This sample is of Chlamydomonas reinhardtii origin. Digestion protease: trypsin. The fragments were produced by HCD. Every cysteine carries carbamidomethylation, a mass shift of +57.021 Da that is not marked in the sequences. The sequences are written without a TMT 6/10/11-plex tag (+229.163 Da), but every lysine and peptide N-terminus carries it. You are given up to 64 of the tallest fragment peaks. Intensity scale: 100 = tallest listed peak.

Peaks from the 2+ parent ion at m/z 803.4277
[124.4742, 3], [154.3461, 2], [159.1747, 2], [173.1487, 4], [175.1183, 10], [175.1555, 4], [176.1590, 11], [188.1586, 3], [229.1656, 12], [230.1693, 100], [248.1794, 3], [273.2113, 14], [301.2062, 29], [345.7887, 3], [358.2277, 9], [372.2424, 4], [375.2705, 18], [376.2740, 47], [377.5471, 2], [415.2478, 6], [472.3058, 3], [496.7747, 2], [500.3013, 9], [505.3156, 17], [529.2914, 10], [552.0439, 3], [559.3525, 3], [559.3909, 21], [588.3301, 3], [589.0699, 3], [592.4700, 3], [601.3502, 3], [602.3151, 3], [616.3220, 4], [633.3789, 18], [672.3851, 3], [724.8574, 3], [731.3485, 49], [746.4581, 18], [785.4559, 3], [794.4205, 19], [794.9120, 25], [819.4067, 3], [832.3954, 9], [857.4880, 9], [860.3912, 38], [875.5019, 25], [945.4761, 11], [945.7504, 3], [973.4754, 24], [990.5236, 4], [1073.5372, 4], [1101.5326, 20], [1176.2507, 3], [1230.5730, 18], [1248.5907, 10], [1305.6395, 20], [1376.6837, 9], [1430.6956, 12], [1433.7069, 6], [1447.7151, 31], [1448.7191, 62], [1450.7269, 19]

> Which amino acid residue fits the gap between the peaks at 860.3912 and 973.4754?
Taking the difference yields 113.0842, in agreement with leucine or isoleucine (L/I), residue mass 113.0841.

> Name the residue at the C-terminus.
Lysine, i.e. K.

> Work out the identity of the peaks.
y1 +K (376.2740); y2 +E (505.3156); y3 +Q (633.3789); y4 +L (746.4581); y5 +E (875.5019); y6 +D (990.5236); y10 (1305.6395); b1 +A (301.2062); b2 +G (358.2277); b3 +G (415.2478); b4 +N (529.2914); b5 +S (616.3220); b6 +D (731.3485); b7 +E (860.3912); b8 +L (973.4754); b9 +Q (1101.5326); b10 +E (1230.5730); y5-H2O (857.4880); a1 (273.2113); a5 (588.3301); a7 (832.3954); a8 (945.4761); a9 (1073.5372); parent-H2O(2+) (794.4205); parent-NH3(2+) (794.9120); intact tag (230.1693)

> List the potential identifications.
AGGNSDELQEK
Estimated confidence: 0.99